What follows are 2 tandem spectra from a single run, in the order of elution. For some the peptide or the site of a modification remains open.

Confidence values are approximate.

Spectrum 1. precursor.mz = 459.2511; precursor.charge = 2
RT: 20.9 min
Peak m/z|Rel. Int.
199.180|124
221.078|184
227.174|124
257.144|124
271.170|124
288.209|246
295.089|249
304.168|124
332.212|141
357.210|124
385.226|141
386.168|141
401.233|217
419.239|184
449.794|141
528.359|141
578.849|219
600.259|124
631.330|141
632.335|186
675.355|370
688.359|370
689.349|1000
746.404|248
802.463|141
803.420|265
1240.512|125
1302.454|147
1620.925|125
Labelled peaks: nothing assigned
Proposed peptide: no confident match

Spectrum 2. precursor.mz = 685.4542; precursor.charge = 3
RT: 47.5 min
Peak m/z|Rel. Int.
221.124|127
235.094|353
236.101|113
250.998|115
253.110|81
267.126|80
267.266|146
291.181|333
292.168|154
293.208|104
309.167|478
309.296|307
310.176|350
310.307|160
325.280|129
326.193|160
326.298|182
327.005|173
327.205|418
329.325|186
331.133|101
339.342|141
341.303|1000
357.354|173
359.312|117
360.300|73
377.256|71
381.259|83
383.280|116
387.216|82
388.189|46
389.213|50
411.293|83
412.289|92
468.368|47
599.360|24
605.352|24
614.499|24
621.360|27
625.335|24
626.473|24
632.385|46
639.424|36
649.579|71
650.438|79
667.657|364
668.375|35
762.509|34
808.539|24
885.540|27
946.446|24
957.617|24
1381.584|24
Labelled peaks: nothing assigned
Proposed peptide: no peptide assigned

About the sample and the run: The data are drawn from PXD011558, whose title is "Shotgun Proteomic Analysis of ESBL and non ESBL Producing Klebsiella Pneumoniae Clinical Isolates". Biological source: Klebsiella pneumoniae subsp. pneumoniae KP5-1. Enzymatic digestion was performed using trypsin. Instrument used: TripleTOF 5600.